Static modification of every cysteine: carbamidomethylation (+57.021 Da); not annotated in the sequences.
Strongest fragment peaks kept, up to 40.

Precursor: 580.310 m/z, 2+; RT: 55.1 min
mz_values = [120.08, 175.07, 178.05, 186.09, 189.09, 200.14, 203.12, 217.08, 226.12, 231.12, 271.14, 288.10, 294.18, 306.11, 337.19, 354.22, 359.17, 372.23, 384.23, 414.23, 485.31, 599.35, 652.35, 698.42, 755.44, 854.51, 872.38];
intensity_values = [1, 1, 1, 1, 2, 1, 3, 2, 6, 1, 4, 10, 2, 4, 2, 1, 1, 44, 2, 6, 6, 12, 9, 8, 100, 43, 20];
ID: SSMVGVNLPQK
Match confidence: high
Modifications: none
Chemical formula: C49H86N14O16S
Calculated monoisotopic mass: 1158.6067 Da
Cleavages seen: 7 of 10
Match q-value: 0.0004
Taxon: Homo sapiens
Order not shown by the fragments: P9-K11
Peak identities:
* 175.07 = b2
* 203.12 = MV-CO internal
* 226.12 = PQ internal
* 231.12 = MV internal
* 271.14 = GVN internal
* 288.10 = b3-H2O
* 306.11 = b3
* 354.22 = y3-H2O
* 372.23 = y3
* 384.23 = GVNL internal
* 485.31 = y4
* 599.35 = y5
* 698.42 = y6
* 755.44 = y7
* 854.51 = y8

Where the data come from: The sample material stems from Homo sapiens. The sample: clinical group: ovarian cancer metastasis; extract: ECM enrichment, urea solubilization, trypsin digest. The sample was digested using trypsin. These spectra were measured on Q Exactive.